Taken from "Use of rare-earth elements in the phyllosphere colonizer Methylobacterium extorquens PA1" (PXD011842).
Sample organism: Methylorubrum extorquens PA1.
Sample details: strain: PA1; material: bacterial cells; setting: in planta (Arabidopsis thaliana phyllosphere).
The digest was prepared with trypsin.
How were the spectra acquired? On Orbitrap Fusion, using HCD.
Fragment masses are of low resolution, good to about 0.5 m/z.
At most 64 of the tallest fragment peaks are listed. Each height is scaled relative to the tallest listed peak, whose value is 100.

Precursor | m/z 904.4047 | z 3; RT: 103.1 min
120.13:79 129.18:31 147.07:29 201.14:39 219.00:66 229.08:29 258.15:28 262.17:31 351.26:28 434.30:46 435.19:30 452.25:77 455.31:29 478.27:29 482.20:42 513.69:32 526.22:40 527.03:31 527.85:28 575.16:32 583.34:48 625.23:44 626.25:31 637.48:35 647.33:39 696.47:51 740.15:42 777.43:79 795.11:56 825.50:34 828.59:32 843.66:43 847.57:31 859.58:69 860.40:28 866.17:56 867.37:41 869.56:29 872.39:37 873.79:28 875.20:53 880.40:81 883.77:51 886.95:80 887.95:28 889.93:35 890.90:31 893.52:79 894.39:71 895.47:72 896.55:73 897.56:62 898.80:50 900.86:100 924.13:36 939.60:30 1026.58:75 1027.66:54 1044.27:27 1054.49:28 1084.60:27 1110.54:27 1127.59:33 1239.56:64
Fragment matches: y1 = 147.07; y3 = 351.26; y4 = 452.25; y5 = 583.34; y6 = 696.47; y7 = 825.50; y8 = 939.60; y9 = 1026.58; y12 = 1239.56; y20++ = 1044.27; b4 = 478.27; b5 = 625.23; b9 = 1054.49; b16++ = 843.66; b17++ = 886.95; b2-H2O = 201.14; F immonium = 120.13; y9 iso1 = 1027.66
Potential peptides: {"FAVC(+57.02)FPN(+0.98)GC(+57.02)FAEAGGVSNELMTGFK": "90%"}
Mods: carbamidomethylation on C4, deamidation on N7 and carbamidomethylation on C9 | Molecular formula: C120H175N29O37S3 | Calculated mass: 2710.1866 Da | Cleavages seen: 12 of 24 | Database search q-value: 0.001 | Species: Methylorubrum extorquens | Neutral mass: 2710.192 Da | Residues the ladder does not order: F1-C4, P6-C9, F10-A13, G14-V16, G23-F24